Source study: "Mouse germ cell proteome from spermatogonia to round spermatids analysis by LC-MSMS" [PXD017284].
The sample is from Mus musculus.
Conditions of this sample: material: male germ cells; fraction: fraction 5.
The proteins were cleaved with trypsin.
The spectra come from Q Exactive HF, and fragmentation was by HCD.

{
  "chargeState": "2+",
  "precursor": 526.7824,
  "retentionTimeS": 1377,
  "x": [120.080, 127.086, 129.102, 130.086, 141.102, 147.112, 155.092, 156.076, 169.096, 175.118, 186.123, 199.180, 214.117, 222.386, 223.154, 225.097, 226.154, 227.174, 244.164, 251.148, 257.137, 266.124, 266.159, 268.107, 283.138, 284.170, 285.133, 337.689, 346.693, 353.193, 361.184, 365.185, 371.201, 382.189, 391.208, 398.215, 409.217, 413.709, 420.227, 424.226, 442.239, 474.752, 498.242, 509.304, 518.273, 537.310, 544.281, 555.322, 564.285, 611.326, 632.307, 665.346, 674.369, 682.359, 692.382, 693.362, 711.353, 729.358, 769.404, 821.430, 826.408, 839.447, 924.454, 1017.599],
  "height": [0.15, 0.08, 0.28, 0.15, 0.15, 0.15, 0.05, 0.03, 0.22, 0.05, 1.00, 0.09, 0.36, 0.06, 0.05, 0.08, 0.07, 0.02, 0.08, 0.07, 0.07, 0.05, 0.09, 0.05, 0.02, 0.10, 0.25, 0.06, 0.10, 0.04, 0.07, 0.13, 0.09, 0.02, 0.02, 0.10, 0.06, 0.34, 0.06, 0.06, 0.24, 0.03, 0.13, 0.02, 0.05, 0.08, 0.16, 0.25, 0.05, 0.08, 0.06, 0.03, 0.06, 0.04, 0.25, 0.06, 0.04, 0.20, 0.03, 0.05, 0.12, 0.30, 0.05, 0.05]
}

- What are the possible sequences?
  {"NVFHIASHK": "99%"}

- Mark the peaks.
  186.12  a2
214.12  b2
839.45  y7
129.10  y1-H2O
555.32  y5
285.13  internal FH
692.38  y6
442.24  y4
130.09  y1-NH3
120.08  imm. F
147.11  y1
498.24  b4
346.69  y6 2+
398.22  internal FHI
284.17  y2
266.16  y2-H2O
371.20  y3
225.10  internal SH
611.33  b5
537.31  y5-H2O
251.15  internal HI
257.14  internal FH-CO
361.18  b3
424.23  y4-H2O
409.22  internal HIAS
674.37  y6-H2O
420.23  y7 2+
337.69  y6-H2O 2+
223.15  internal HI-CO
821.43  y7-H2O
518.27  p-NH3 2+
682.36  b6
353.19  y3-H2O

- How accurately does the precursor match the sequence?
  Using the theoretical m/z of 526.7854, one obtains an error of -5.8 ppm.

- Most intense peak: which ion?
  m/z 186.123, ion a2, the first 2 residues (NV), charge 1+, minus CO.

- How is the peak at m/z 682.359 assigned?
  At m/z 682.359: b6, corresponding to the first 6 residues (NVFHIA), charge 1+.